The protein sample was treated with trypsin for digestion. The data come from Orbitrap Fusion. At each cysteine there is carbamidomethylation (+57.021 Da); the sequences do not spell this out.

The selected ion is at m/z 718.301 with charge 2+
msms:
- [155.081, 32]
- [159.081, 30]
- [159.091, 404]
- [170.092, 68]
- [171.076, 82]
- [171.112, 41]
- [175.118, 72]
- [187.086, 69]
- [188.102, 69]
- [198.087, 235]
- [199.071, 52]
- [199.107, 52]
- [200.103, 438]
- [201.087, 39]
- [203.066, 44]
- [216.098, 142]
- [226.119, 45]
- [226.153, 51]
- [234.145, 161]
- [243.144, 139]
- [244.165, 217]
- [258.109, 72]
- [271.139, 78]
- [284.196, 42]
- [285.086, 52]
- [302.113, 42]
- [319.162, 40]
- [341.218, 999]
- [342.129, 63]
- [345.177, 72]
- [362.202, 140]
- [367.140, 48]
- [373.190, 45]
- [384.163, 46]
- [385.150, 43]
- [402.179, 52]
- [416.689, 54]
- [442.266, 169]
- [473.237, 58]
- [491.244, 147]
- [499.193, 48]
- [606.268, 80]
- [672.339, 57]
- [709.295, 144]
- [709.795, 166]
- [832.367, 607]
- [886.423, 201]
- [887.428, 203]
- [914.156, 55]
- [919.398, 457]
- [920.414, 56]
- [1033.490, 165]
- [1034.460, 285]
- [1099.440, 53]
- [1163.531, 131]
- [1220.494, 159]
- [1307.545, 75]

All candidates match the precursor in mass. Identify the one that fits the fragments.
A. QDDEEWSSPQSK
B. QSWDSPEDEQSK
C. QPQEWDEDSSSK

Candidate B.

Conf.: 0.99
Peak identities: 832.37: y7; 919.40: y8; 159.09: Imm-W; 198.09: b2-18; 709.80: precursor-18^2 13C; 234.15: y2; 1220.49: y10; 491.24: y4; 709.30: precursor-18^2; 216.10: b2; 362.20: y3; 606.27: y5; 1307.55: y11; 258.11: int EQ; 345.18: y3-17; 188.10: a2; 342.13: int PED; 473.24: y4-18; 416.69: y7^2; 402.18: b3; 199.07: b2-17; 499.19: b4-18; 384.16: b3-18; 203.07: int DS; 385.15: b3-17; 302.11: int WD
Further peaks fit a co-eluting peptide: AAGAEFSQNDTPPK (2+, m/z 716.84): 200.10: b3; 244.17: y2; 271.14: b4; 341.22: y3; 442.27: y4; 886.42: y8; 1033.49: y9